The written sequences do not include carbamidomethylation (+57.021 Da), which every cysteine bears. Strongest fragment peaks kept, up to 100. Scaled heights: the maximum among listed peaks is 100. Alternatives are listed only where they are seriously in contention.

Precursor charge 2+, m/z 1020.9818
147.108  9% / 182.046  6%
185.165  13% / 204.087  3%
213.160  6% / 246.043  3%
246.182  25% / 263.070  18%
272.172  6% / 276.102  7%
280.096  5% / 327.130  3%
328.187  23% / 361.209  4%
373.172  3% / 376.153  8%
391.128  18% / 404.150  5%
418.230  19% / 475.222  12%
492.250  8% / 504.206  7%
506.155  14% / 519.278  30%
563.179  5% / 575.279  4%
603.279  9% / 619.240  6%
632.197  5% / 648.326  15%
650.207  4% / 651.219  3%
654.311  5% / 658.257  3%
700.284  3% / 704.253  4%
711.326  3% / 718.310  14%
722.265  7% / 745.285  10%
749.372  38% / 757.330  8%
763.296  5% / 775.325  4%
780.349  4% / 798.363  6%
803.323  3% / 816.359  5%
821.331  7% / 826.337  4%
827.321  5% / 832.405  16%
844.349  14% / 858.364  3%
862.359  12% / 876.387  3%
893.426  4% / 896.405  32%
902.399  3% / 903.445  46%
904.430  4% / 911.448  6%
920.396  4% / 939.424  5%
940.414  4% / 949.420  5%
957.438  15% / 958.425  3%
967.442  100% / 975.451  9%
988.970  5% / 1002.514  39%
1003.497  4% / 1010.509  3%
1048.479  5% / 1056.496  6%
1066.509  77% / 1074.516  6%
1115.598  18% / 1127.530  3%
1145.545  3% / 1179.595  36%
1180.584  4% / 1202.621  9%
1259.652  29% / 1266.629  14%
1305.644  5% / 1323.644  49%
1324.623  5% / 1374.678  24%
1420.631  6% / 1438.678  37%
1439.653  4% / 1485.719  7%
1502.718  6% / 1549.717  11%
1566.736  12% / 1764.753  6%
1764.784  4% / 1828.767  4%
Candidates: {"VLDM(ox)QDGSIVAM(ox)TETGDVK": 0.99}
Calculated monoisotopic mass: 2039.9391 Da | Mass error: +4.9 ppm | Bond coverage: 16 of 18 | From protein: Translation elongation factor IF5A C-terminal domain-containing protein (SMACR_01601, A0A8S8ZZ67) | Position in protein: 108-126 | Order taken from the database: V1-L2, V18-K19
Annotated peaks:
967.44: y9
1066.51: y10
1323.64: y13
903.45: y9-64
1002.51: y10-64
749.37: y7
1438.68: y14
1179.60: y11
896.41: y8
519.28: y5
1259.65: y13-64
246.18: y2
1374.68: y14-64
328.19: b3
418.23: y4
391.13: int(DM(ox)Q)
1115.60: y11-64
263.07: int(DM(ox))
832.41: y8-64
957.44: b9-18
648.33: y6
844.35: b8-18
506.16: int(DM(ox)QD)
1266.63: y12
718.31: b6
185.17: a2
475.22: b4
862.36: b8
1566.74: y15
1549.72: y15-17
603.28: b5
975.45: b9
1202.62: y12-64
376.15: int(LDM(ox))
276.10: int(M(ox)Q)
911.45: b9-64
213.16: b2
1056.50: b10-18
798.36: b8-64
1074.52: b10
654.31: b6-64
1305.64: y13-18
775.33: b7
361.21: y3
958.43: b9-17
1145.55: b11
373.17: int(DGSI)
711.33: y14-17^2+

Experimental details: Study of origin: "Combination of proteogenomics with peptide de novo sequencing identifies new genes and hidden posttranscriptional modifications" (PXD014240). The analysed material came from Sordaria macrospora. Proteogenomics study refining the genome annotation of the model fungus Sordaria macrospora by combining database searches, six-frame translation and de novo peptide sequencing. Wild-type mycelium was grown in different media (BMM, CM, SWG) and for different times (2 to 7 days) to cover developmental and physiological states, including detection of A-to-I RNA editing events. The sample was digested using trypsin.